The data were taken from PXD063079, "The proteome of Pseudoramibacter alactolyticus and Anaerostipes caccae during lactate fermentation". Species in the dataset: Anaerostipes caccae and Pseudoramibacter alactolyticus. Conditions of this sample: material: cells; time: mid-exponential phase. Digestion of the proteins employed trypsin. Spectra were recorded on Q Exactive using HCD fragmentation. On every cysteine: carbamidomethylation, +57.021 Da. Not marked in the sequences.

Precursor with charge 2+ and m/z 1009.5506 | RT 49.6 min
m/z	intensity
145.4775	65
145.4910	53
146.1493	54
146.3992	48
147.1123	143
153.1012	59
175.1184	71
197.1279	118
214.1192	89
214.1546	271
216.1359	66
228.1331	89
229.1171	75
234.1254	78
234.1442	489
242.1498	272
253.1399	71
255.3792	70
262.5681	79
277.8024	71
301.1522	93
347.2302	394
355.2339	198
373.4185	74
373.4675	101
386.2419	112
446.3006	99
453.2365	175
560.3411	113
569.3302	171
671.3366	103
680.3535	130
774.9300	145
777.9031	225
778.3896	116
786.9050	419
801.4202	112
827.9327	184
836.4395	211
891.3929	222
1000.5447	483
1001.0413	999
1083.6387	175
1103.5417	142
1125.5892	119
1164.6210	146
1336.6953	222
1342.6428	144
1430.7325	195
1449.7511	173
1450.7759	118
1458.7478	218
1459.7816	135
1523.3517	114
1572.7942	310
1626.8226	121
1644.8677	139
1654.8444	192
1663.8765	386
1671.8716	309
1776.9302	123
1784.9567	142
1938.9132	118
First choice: QLIDVIGDRDFSVNVISK (0.99)
Modified residues: none
Calculated monoisotopic mass: 2017.0844 Da
Precursor mass error: +1.1 ppm
Bond coverage: 13 of 17
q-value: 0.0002
Protein's organism: Anaerostipes caccae
Observed mass: 2017.087 Da
Order taken from the database: Q1-L2, G7-D8, R9-D10, F11-S12
Fragment ions:
* 1001.04 = parent-NH3^2
* 234.14 = y2
* 1000.54 = parent-H2O^2
* 786.91 = b14^2
* 347.23 = y3
* 1663.88 = y15
* 1572.79 = b14
* 1671.87 = b15
* 242.15 = b2
* 214.15 = a2
* 777.90 = b14-H2O^2
* 1336.70 = y12
* 1458.75 = b13
* 836.44 = b15^2
* 355.23 = b3
* 1654.84 = b15-NH3
* 827.93 = b15-NH3^2
* 453.24 = b4-NH3
* 1449.75 = y13
* 569.33 = b5
* 1164.62 = y10
* 774.93 = y14^2
* 1342.64 = b12-NH3
* 147.11 = y1
* 1784.96 = b16
* 680.35 = b12^2
* 1776.93 = y16
* 1125.59 = b10
* 778.39 = b14-NH3^2
* 560.34 = y5
* 671.34 = b12-H2O^2
* 446.30 = y4
* 301.15 = int SVN
* 214.12 = int VN
* 229.12 = int ID
* 216.14 = y2-H2O